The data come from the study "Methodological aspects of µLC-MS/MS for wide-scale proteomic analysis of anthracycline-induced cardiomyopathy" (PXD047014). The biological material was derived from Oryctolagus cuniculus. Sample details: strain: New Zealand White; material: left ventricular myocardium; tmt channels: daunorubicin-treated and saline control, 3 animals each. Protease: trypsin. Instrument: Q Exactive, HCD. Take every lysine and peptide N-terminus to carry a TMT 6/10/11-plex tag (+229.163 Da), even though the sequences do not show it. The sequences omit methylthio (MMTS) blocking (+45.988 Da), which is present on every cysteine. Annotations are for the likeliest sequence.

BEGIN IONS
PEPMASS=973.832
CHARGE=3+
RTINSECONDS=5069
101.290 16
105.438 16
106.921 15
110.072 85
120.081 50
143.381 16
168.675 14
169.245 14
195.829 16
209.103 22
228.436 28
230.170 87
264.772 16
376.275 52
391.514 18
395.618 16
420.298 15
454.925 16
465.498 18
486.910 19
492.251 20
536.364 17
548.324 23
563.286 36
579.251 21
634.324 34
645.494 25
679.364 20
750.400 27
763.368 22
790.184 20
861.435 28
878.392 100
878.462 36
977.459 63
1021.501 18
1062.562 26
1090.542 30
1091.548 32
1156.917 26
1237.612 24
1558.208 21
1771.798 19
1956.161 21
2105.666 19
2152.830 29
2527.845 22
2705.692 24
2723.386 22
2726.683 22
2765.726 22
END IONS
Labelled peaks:
m/z 110.072: immonium H
m/z 120.081: immonium F
m/z 209.103: HA internal
m/z 230.170: whole tag
m/z 376.275: y1
m/z 492.251: b2
m/z 548.324: y3
m/z 563.286: b3
m/z 634.324: b4
m/z 679.364: y4
m/z 750.400: y5
m/z 763.368: b5
m/z 861.435: y6-NH3
m/z 878.392: b6
m/z 878.462: y6
m/z 977.459: b7
m/z 1090.542: b8
m/z 1091.548: b8+i
m/z 1237.612: b9
Top hit: CLAAEDVIFIGPDTHAIQAMGDK
Confidence in the match: very high, 99%
Next best: none close
Chemical formula: C122[13C]8H209N29[15N]2O38S3
Calculated monoisotopic mass: 2918.4746 Da
Matched intensity: 56%
Bond coverage: 13 of 22
Protein match: Propionyl-CoA carboxylase subunit alpha (PCCA, A0A5F9DGI6)
Species: Oryctolagus cuniculus
Precursor neutral mass: 2918.474 Da
Stretches of unproven order: C1-L2, I10-I17, G21-D22